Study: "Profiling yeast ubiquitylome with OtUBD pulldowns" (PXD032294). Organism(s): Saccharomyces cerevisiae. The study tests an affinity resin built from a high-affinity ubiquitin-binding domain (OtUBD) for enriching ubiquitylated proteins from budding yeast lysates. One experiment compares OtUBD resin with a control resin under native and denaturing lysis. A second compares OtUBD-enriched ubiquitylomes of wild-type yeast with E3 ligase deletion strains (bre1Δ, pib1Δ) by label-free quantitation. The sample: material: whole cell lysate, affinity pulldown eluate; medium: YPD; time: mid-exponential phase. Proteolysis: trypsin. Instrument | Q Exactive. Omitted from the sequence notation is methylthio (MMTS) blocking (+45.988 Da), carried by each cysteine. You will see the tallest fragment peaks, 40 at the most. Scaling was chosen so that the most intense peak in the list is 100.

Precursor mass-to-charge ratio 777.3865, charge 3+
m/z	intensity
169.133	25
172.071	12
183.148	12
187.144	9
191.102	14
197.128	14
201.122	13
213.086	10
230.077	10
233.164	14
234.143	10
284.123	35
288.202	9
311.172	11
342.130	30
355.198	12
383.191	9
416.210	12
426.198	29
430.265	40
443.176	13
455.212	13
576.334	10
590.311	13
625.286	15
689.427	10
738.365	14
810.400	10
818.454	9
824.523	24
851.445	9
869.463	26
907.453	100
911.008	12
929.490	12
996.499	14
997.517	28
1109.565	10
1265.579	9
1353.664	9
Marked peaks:
234.143 y2
284.123 int. EPG
311.172 int. PVN
342.130 int. PED
426.198 int. PVND
443.176 b4
455.212 int. PEDI
590.311 y5
625.286 b6-H2O
738.365 b7-H2O
810.400 y7
851.445 b8-H2O
869.463 b8
907.453 y8
1265.579 y11
Candidate peptides:
  TPEDISILPVNDEPGYLQDSK, probability 90%
Modified residues: none; Elemental formula: C102H160N24O38; Intensity explained: 49%; Backbone bonds with an ion: 7 of 20; Species: Saccharomyces cerevisiae